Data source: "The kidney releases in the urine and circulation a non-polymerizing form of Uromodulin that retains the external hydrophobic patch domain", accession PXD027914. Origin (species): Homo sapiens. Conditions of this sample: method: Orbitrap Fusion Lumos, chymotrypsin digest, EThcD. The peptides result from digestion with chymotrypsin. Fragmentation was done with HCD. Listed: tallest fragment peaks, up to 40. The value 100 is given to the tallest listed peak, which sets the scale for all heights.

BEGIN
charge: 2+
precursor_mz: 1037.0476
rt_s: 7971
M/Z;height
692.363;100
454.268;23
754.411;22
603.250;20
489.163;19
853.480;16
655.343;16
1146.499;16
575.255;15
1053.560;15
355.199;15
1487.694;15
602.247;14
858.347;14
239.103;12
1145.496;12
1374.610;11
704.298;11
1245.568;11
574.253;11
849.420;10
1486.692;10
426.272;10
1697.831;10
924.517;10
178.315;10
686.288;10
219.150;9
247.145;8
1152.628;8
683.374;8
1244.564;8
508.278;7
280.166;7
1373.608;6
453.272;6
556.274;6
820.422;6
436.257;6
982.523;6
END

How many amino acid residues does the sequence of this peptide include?
Residues: 20.

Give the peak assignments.
239.103: y2; 355.199: int PSLG; 454.268: int PSLGV; 508.278: y5; 556.274: b5; 655.343: b6; 692.363: y7; 754.411: b7; 820.422: y8; 853.480: b8; 924.517: b9; 1053.560: b10; 1152.628: b11

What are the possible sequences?
- LQQADVVVAEVTQPSLGVGY: 99%